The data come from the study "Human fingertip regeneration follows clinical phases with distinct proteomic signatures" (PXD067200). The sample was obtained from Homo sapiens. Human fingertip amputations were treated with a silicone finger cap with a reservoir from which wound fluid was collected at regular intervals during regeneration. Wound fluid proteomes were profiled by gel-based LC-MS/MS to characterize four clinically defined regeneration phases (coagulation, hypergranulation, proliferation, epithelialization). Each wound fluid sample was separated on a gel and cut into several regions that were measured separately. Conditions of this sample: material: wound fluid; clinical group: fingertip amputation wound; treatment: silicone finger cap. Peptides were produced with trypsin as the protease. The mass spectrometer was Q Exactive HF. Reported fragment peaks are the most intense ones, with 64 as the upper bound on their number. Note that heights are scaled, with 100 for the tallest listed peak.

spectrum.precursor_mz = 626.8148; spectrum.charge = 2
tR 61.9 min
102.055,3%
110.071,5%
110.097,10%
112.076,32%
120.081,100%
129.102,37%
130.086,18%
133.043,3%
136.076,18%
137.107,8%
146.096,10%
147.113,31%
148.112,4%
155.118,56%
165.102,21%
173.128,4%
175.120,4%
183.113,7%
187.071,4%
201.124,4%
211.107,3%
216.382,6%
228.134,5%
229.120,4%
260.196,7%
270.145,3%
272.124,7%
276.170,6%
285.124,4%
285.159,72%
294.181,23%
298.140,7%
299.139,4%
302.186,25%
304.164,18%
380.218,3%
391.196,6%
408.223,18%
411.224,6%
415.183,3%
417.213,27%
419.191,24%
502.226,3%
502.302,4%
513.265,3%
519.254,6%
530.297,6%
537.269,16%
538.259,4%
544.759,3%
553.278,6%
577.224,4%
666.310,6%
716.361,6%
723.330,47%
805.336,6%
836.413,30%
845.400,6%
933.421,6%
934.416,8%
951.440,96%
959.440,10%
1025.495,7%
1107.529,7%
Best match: (+26)-FKDLGEENFK - probable, 85%
Theoretical neutral mass: 1251.6136 Da
Error: +1.2 ppm
Intensity explained: 68%
Backbone bonds with an ion: 8 of 9
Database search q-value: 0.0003
Taxon: Homo sapiens
Observed mass: 1251.615 Da
Residues whose order the peaks leave open: F1-K2
Fragment matches: 120.081: Imm-F | 951.440: y8 | 285.159: b2-NH3 | 723.330: y6 | 129.102: y1-H2O | 147.113: y1 | 836.413: y7 | 417.213: b3 | 302.186: b2 | 294.181: y2 | 130.086: y1-NH3 | 408.223: y3 | 537.269: y4 | 146.096: a1 | 959.440: b8 | 934.416: y8-NH3 | 530.297: b4 | 276.170: y2-H2O | 716.361: b6 | 391.196: y3-NH3 | 666.310: y5 | 933.421: y8-H2O | 845.400: b7 | 519.254: y4-H2O | 187.071: int. GE | 201.124: int. DL-CO | 229.120: int. DL | 502.302: a4 | 544.759: b9-H2O^2 | 513.265: b4-NH3 | 415.183: int. DLGE | 102.055: Imm-E